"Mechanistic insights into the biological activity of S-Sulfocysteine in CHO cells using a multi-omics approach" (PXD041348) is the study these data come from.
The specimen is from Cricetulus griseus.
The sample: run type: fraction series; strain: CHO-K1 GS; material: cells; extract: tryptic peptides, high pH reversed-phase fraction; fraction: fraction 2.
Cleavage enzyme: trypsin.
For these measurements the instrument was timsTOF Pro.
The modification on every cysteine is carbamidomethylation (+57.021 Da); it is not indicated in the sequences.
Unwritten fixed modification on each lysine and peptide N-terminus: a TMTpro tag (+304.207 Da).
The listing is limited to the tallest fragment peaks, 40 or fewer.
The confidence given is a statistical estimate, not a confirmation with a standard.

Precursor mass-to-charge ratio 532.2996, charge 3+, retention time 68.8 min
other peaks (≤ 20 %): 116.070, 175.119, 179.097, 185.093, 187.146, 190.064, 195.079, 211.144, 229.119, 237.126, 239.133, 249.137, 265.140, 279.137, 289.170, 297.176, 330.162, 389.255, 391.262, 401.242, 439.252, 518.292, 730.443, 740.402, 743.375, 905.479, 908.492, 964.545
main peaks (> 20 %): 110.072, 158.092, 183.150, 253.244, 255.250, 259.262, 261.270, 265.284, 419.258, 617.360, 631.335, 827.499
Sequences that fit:
#1 NPDHPIVETLR (prob. 0.99)
Modified residues: only the fixed ones; Chemical formula: C64[13C]7H116N18[15N]2O21; Calculated monoisotopic mass: 1593.8799 Da; Bonds covered: 8 of 10; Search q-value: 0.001; Neutral mass: 1593.877 Da
Fragment annotation: 110.072 -> imm(H), 158.092 -> y(1)-NH3, 175.119 -> y(1), 389.255 -> y(3), 391.262 -> a(1), 419.258 -> b(1), 439.252 -> internal-PIVE, 518.292 -> y(4), 617.360 -> y(5), 631.335 -> b(3), 730.443 -> y(6), 827.499 -> y(7), 964.545 -> y(8)